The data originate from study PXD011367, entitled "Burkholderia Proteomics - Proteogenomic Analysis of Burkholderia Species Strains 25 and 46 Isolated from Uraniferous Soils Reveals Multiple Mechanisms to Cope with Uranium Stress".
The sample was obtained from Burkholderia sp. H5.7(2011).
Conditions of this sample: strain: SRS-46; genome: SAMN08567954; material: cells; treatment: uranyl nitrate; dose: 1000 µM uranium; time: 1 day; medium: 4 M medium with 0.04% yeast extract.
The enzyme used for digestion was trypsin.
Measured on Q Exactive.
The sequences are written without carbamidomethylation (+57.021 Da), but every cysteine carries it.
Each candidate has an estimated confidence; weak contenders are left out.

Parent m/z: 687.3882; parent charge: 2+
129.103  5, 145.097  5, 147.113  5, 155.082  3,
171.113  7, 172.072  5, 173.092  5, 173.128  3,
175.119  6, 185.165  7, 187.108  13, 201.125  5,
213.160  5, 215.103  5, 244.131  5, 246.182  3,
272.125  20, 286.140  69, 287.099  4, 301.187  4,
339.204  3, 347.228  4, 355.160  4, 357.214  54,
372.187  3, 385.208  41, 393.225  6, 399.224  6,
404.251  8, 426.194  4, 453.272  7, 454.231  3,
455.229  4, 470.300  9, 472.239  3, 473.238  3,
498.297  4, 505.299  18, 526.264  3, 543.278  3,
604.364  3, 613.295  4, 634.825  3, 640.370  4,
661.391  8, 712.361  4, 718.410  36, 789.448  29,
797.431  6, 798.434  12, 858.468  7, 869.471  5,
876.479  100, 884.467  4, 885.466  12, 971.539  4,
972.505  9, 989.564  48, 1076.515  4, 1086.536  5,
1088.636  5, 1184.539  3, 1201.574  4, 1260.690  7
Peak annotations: {"y1 +K": 147.113, "y2 +V": 246.182, "y3 +T": 347.228, "y4 +G": 404.251, "y5 +T": 505.299, "y6 +V": 604.364, "y7 +G": 661.391, "y8 +G": 718.410, "y9 +A": 789.448, "y10 +S": 876.479, "y11 +I": 989.564, "y12 +V": 1088.636, "y14 +GD": 1260.690, "b2 +IG": 171.113, "b3 +D": 286.140, "b4 +V": 385.208, "b5 +I": 498.297, "b10": 869.471, "y1-H2O": 129.103, "y10-H2O": 858.468, "a4": 357.214, "a5": 470.300, "internal IS-CO": 173.128, "internal VI-CO": 185.165, "internal DV-CO": 187.108, "internal IS": 201.125, "internal VI": 213.160, "internal DV": 215.103, "internal GDV": 272.125}
First choice: IGDVISAGGVTGTVK
Certainty: 99%
Modified residues: none; Formula: C59H104N16O21; Theoretical neutral mass: 1372.7562 Da; Intensity explained: 76%; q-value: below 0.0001; Observed mass: 1372.762 Da